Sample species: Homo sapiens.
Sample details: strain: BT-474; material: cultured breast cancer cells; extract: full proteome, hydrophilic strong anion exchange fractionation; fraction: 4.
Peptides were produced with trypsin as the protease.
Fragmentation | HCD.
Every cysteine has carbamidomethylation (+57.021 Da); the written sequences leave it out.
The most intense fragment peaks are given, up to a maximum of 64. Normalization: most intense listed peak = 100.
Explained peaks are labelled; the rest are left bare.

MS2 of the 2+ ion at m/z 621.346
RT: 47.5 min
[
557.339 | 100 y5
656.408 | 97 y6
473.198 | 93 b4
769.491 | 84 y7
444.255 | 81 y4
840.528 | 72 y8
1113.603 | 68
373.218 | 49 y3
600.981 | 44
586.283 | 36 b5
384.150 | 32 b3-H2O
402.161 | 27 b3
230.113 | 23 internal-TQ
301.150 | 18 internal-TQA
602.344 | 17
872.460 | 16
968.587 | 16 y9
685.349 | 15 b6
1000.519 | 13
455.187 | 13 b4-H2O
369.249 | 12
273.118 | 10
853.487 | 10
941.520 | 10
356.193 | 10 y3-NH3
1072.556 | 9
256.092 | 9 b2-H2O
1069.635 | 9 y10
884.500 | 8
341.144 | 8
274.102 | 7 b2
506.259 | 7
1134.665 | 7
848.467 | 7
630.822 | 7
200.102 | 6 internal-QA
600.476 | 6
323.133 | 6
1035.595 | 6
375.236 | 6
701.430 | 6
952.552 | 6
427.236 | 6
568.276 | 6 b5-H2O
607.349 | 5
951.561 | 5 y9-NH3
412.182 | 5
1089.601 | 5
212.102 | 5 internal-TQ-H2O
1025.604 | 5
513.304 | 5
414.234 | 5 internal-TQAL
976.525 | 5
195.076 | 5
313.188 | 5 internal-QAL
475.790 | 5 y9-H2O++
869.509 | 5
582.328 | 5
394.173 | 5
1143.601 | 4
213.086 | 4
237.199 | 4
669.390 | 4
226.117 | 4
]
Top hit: [Carbamyl]-ETQALVLAPTR
Confidence: 99%
Intensity explained: 70% | Bond coverage: 8 of 10 | Protein: Eukaryotic initiation factor 4A-II (EIF4A2, Q14240)